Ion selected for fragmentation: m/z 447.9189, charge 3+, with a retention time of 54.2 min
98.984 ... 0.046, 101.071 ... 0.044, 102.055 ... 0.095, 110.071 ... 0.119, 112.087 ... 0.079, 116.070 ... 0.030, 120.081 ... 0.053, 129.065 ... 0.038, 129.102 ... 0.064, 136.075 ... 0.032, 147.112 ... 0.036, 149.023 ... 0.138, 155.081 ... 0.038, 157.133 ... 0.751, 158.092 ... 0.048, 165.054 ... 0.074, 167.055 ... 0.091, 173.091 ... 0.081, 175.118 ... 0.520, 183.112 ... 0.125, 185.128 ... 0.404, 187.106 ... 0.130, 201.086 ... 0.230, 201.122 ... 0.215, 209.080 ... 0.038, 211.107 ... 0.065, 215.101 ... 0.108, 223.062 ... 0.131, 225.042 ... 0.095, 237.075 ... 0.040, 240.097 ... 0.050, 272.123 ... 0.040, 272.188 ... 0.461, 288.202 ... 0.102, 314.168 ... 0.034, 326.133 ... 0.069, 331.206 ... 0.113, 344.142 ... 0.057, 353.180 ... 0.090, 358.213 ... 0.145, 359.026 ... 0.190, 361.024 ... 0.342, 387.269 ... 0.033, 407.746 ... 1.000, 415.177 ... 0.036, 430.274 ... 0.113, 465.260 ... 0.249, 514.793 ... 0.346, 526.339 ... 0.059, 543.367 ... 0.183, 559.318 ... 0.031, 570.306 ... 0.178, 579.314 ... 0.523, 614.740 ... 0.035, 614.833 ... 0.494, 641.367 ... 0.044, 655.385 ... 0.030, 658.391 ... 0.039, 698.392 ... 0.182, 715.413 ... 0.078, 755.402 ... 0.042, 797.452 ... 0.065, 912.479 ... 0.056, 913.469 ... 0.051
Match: LAEVDVGDVLRR 0.99
Mods: none
Formula: C57H100N18O19
Monoisotopic mass: 1340.7412 Da
Explained intensity: 71%
Bonds covered: 9 of 11
Protein match: Pyrophosphate--fructose 6-phosphate 1-phosphotransferase (pfp, A0A0K2GGX4)
Location: 269-280
What each peak is: 102.055: imm(E); 112.087: imm(R-NH3); 157.133: a2; 158.092: y1-NH3; 173.091: internal-AE-CO; 175.118: y1; 185.128: b2; 187.106: internal-VD-CO; 201.086: internal-AE; 215.101: internal-VD; 272.123: internal-DVG; 272.188: y4^2+; 314.168: b3; 326.133: internal-EVD-H2O; 344.142: internal-EVD; 358.213: y6^2+; 407.746: y7^2+; 465.260: y8^2+; 514.793: y9^2+; 526.339: y4-NH3; 543.367: y4; 570.306: y10-H2O^2+; 579.314: y10^2+; 614.833: y11^2+; 641.367: y5-NH3; 658.391: y5; 698.392: y6-NH3; 715.413: y6; 797.452: y7-NH3; 912.479: y8-NH3

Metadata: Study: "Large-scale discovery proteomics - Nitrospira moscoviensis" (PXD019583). The sample comes from Nitrospira moscoviensis. Experimental condition: run type: fraction series; strain: M-1; genome: NZ_CP011801.1; material: cells; medium: NOB mineral salts medium with nitrite; setting: membrane bioreactor, steady state; extract: soluble protein fraction, high pH reversed-phase fractionated; fraction: high pH fraction 4. Enzyme: trypsin. Source instrument: Q Exactive.